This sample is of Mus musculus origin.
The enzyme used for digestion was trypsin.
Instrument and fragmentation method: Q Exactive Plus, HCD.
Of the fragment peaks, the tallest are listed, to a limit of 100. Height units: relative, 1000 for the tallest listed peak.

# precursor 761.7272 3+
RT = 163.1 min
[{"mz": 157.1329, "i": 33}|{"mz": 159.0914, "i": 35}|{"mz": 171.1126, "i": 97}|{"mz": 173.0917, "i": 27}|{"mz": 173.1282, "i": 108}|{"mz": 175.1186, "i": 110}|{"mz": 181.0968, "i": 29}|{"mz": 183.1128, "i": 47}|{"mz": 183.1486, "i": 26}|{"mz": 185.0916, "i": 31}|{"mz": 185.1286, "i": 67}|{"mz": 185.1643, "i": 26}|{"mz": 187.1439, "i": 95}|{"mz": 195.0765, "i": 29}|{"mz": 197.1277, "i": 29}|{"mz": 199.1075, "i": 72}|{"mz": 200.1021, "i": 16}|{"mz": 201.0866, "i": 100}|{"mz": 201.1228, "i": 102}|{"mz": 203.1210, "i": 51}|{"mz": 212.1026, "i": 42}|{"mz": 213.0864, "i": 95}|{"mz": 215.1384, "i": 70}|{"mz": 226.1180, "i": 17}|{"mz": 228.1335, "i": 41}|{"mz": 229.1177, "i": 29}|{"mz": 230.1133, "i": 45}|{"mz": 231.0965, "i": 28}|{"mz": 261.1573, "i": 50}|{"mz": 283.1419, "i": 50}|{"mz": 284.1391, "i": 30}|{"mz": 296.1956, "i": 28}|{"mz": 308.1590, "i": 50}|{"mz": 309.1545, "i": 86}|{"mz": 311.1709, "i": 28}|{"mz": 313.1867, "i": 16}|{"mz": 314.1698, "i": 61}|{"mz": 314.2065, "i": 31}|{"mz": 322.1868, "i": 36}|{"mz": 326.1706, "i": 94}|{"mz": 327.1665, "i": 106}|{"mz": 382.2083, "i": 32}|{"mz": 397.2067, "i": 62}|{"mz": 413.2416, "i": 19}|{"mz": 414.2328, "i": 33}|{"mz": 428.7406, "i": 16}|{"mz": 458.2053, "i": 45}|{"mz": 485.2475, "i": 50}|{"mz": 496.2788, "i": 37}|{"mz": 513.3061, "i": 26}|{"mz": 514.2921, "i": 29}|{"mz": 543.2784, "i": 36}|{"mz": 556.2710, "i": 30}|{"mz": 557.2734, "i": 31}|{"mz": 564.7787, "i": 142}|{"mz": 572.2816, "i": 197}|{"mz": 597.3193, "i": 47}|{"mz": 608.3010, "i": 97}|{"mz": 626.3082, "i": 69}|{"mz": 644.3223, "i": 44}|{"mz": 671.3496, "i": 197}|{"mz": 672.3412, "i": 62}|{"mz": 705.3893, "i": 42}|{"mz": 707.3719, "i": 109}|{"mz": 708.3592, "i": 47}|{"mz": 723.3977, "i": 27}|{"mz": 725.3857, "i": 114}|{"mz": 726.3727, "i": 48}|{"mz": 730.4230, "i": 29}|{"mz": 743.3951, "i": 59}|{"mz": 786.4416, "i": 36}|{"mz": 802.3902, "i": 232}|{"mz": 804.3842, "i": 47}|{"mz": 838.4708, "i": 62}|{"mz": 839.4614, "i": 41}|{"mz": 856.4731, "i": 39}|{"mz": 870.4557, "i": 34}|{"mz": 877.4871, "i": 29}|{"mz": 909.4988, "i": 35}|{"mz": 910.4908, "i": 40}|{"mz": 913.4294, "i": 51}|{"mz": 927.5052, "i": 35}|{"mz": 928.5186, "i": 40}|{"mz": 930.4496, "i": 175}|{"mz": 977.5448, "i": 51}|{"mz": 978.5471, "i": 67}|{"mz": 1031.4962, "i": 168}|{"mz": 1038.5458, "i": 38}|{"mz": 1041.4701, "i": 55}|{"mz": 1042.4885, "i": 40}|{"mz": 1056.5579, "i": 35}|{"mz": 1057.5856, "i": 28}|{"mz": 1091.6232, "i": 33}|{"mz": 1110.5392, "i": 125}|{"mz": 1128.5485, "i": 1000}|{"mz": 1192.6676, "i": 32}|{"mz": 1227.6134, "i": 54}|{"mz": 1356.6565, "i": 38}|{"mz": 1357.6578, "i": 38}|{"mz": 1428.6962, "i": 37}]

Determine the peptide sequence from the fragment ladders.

The precursor at m/z 761.7272, charge 3+, has a neutral mass of 2282.160 Da.

y-ion series, C-terminus onward, starting at 19.018 (water plus a proton):
y1 175.1186: +156.1008 = R
y2 322.1868: +147.0682 = F
y3 485.2475: +163.0607 = Y
y4 572.2816: +87.0341 = S
y5 671.3496: +99.0680 = V
y6 802.3902: +131.0406 = M
y7 930.4496: +128.0594 = Q
y8 1031.4962: +101.0466 = T
y9 1128.5485: +97.0523 = P
y10 1227.6134: +99.0649 = V
y11 1356.6565: +129.0431 = E
Interval from the last y ion to the full peptide (MH+): 926.51 = a gap, left open

From the N-terminus, the b series, with one proton (1.007) as its origin:
b2 231.0965: +230.0892 = possibly E + T, or M + V (order not shown)
b? 543.2784: +312.1819 = a gap, left open
b? 644.3223: +101.0439 = T
b? 743.3951: +99.0728 = V
b? 856.4731: +113.0780 = L/I
b? 927.5052: +71.0321 = A
b? 1056.5579: +129.0527 = E

These singly charged ions give only part of the sequence: [230.0892][312.1819]TVLAEVPTQMVSYFR. Any L could be I.

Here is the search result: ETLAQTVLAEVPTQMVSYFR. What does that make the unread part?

- ET: calculated 230.090, observed 230.0892
- LAQ: calculated 312.180, observed 312.1819
The whole peptide comes to 2282.162 Da, against 2282.160 measured.

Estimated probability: 0.99
Assigned peaks:
int. LA-CO	157.1329
int. PT-CO	171.1126
int. AE-CO	173.0917
int. TV-CO	173.1282
y1	175.1186
int. PT-H2O	181.0968
int. TV-H2O	183.1128
int. LA	185.1286
int. TL-CO	187.1439
int. VP	197.1277
int. PT	199.1075
int. AQ	200.1021
int. AE	201.0866
int. TV	201.1228
int. QT-H2O	212.1026
b2-H2O	213.0864
int. TL	215.1384
int. EV	229.1177
int. QT	230.1133
b2	231.0965
int. TVL-H2O	296.1956
int. PTQ-H2O	309.1545
int. LAQ	313.1867
int. LAE	314.1698
int. TVL	314.2065
y2	322.1868
b3-H2O	326.1706
int. PTQ	327.1665
b4-H2O	397.2067
int. VLAE	413.2416
int. TLAQ	414.2328
int. PTQM	458.2053
y3	485.2475
b5	543.2784
y9-NH3²⁺	556.2710
int. PTQMV	557.2734
y9²⁺	564.7787
y4	572.2816
b6-H2O	626.3082
b6	644.3223
y5	671.3496
b7-H2O	725.3857
b7-NH3	726.3727
b7	743.3951
y6	802.3902
b8-H2O	838.4708
b8	856.4731
b9-H2O	909.4988
b9-NH3	910.4908
y7-NH3	913.4294
b9	927.5052
y7	930.4496
y8	1031.4962
b10-H2O	1038.5458
b10	1056.5579
y9-H2O	1110.5392
y9	1128.5485
y10	1227.6134
y11	1356.6565
y11 M+1	1357.6578